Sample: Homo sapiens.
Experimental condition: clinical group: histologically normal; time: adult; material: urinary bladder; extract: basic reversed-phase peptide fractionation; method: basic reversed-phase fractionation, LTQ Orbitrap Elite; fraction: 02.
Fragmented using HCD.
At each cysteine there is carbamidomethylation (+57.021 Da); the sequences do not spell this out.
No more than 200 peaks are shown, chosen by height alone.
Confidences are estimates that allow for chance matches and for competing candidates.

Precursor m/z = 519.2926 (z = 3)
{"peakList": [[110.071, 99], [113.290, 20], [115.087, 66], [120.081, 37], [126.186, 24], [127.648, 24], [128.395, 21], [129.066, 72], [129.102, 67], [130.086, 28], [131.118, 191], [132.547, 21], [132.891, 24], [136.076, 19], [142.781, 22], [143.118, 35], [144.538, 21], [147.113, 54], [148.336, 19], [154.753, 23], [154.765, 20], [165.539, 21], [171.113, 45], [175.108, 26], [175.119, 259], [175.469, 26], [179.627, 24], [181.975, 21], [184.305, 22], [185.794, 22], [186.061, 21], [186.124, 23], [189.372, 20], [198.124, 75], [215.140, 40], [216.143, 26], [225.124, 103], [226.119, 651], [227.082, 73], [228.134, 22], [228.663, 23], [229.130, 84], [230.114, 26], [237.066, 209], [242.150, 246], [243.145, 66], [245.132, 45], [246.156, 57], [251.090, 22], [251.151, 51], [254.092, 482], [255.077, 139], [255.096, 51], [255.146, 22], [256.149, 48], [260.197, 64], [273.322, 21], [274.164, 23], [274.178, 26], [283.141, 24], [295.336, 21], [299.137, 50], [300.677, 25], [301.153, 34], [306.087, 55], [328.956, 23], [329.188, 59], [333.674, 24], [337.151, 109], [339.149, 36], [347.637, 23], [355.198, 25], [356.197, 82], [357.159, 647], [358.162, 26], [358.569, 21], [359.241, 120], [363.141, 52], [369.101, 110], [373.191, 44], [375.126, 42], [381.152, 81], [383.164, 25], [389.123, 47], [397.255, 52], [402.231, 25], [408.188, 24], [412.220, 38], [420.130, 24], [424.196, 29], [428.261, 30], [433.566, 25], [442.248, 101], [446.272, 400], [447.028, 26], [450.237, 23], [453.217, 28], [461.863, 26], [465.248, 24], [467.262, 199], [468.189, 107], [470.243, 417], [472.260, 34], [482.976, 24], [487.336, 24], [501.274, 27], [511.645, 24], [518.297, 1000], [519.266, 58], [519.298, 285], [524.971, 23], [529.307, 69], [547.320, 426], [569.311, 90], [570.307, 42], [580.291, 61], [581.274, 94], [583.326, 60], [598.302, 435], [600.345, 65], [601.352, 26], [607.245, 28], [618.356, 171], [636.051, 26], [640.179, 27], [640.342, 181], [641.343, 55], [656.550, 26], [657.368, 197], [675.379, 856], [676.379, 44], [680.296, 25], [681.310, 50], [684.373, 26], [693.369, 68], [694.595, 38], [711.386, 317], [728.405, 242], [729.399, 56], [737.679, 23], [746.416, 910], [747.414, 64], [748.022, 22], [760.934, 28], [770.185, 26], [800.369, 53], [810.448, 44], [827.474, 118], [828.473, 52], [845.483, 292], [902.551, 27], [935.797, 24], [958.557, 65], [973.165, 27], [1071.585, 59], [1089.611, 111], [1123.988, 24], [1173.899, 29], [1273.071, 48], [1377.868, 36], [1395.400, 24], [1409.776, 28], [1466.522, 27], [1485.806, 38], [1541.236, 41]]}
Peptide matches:
1. IQPQMLVAGATSIAR, 0.99
Modifications: none | Theoretical neutral mass: 1554.8552 Da | Precursor error: +0.5 ppm | Cleavages seen: 12 of 14 | Measured neutral mass: 1554.856 Da | Order not fixed by the main ion series: I1-Q2, P3-Q4
Marked peaks:
internal-AG 129.066
internal-VA-CO 143.118
internal-VA 171.113
y(1) 175.119
internal-QP-CO 198.124
b(2)-NH3 225.124
internal-QP 226.119
internal-VAG 228.134
y(2)-NH3 229.130
internal-GAT 230.114
b(2) 242.150
internal-ML 245.132
y(2) 246.156
y(5) 2+ 274.164
y(6)-H2O 2+ 300.677
internal-AGAT 301.153
y(7)-H2O 2+ 329.188
internal-PQM 357.159
internal-PQM isotope 358.162
y(3) 359.241
internal-QML 373.191
y(4)-H2O 428.261
y(4) 446.272
b(4)-NH3 450.237
b(4) 467.262
internal-PQML 470.243
internal-QMLV 472.260
y(5)-H2O 529.307
y(5) 547.320
internal-PQMLV 569.311
a(5) 570.307
b(5)-H2O 580.291
b(5)-NH3 581.274
b(5) 598.302
y(6)-H2O 600.345
y(6)-H2O isotope 601.352
y(6) 618.356
y(7)-H2O 657.368
y(7) 675.379
y(7) isotope 676.379
b(6)-H2O 693.369
b(6) 711.386
y(8)-H2O 728.405
y(8) 746.416
y(8) isotope 747.414
b(7) 810.448
y(9)-H2O 827.474
y(9)-H2O isotope 828.473
y(9) 845.483
y(11) 1089.611